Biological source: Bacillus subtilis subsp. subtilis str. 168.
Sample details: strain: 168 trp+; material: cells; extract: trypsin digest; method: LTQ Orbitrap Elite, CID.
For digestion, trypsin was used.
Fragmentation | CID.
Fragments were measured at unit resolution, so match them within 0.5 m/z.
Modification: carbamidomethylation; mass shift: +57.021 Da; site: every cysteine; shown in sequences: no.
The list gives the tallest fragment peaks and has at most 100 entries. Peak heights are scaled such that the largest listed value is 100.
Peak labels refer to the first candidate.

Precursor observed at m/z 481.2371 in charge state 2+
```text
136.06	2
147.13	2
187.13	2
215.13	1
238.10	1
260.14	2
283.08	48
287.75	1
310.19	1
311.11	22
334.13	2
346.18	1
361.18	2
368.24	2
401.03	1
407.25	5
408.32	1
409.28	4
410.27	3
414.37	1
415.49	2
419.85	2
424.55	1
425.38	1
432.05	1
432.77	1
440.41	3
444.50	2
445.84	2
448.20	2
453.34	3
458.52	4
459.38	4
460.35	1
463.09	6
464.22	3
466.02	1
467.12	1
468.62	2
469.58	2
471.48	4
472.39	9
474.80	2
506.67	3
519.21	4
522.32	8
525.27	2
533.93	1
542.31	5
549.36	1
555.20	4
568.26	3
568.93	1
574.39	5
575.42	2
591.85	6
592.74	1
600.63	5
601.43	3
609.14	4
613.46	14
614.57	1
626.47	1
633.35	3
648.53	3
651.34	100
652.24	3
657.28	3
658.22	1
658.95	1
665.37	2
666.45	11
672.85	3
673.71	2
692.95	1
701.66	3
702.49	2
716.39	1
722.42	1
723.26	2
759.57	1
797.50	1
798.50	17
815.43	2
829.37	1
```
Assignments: {"y2": 260.14, "y3": 407.25, "y4": 522.32, "y5": 651.34, "y6": 798.50, "b2": 311.11, "b4": 555.20, "b6": 815.43, "y5-H2O": 633.35, "a2": 283.08, "prec-H2O++": 472.39, "y3 isotope": 408.32, "y5 isotope": 652.24}
ID: YFEDFLK, probability 0.99
Chemical formula: C48H64N8O13
Cleavages seen: 6 of 6
Protein match: Uncharacterized protein YetN (yetN, O06490)
Observed mass: 960.460 Da